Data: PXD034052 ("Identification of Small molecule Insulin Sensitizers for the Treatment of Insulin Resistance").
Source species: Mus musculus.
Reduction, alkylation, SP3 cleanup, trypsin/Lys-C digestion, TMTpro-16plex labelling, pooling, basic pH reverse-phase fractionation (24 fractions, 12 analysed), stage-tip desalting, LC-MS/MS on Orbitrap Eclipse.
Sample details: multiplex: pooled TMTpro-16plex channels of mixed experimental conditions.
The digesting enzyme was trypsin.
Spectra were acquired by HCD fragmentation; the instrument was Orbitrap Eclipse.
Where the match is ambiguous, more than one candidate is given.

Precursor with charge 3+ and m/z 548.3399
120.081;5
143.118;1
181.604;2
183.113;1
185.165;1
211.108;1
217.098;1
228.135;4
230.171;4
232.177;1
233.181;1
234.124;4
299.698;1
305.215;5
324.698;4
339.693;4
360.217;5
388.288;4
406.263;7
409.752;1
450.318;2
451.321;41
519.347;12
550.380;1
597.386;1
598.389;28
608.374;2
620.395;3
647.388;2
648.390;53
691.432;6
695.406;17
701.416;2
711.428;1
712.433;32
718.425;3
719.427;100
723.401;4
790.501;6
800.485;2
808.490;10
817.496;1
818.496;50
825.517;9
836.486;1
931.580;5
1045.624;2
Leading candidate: (+304.21)-TLEAVLNFK(+304.21) (0.99)
Calculated mass: 1641.9951 Da
Cleavages seen: 8 of 8
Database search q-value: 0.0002
Protein match: Trafficking protein particle complex subunit 9 (Trappc9, Q3U0M1)
Taxon: Mus musculus
Neutral mass: 1641.998 Da
Annotation:
120.081 → immonium F
228.135 → internal LN
299.698 → y2++
305.215 → intact tag
406.263 → b1
451.321 → y1
519.347 → b2
598.389 → y2
620.395 → a3
648.390 → b3
691.432 → a4
695.406 → y3-NH3
701.416 → b4-H2O
712.433 → y3
719.427 → b4
790.501 → a5
800.485 → b5-H2O
808.490 → y4-NH3
818.496 → b5
825.517 → y4
931.580 → b6
1045.624 → b7